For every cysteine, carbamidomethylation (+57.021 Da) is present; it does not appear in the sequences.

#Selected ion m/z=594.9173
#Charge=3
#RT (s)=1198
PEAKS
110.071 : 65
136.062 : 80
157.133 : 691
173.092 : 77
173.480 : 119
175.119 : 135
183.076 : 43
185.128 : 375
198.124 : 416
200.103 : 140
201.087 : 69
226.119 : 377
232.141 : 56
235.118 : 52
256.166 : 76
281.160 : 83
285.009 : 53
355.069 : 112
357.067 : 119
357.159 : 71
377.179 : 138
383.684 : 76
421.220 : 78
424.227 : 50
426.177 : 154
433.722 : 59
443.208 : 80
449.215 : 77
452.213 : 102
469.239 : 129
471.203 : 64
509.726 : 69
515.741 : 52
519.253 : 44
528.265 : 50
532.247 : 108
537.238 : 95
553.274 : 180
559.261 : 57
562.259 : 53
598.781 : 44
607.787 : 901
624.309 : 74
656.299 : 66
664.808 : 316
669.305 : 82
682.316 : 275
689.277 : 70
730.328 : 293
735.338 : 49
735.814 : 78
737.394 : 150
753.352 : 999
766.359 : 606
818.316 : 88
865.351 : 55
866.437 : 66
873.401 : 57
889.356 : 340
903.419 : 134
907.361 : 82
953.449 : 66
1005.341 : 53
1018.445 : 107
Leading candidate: GS(ph)VMNPVDHPHGGGEGR
Certainty: 99%
Alternative assignments: nothing close
Error: -0.2 ppm
Bonds covered: 11 of 16
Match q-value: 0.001
From protein: Large ribosomal subunit protein uL2 (rplB, T0BZT5)
Protein's organism: Alicyclobacillus acidoterrestris
Neutral mass: 1781.730 Da
Residues whose order the peaks leave open: G1-V3, G12-E15
Fragment matches: 607.787 (y_12++) | 766.359 (y_8) | 226.119 (b_3-H3PO4) | 664.808 (y_13++) | 730.328 (y_14++) | 175.119 (y_1) | 903.419 (y_9) | 532.247 (y_6) | 1018.445 (y_10) | 452.213 (y_9++) | 669.305 (y_7) | 443.208 (y_9-H2O++) | 449.215 (PVDH internal) | 383.684 (y_8++) | 357.159 (b_4-H3PO4) | 509.726 (y_10++) | 656.299 (y_13-NH3++) | 110.071 (immonium H) | 471.203 (b_5-H3PO4) | 559.261 (y_11++) | 232.141 (y_2) | 562.259 (p-H3PO4+++) | 598.781 (y_12-H2O++)

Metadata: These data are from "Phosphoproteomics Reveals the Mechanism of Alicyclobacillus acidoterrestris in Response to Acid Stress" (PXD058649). The material is from Alicyclobacillus acidoterrestris. Sample details: material: cells; medium: AAM medium. Digestion enzyme: trypsin. Fragmentation by HCD; spectra measured on Q Exactive HF.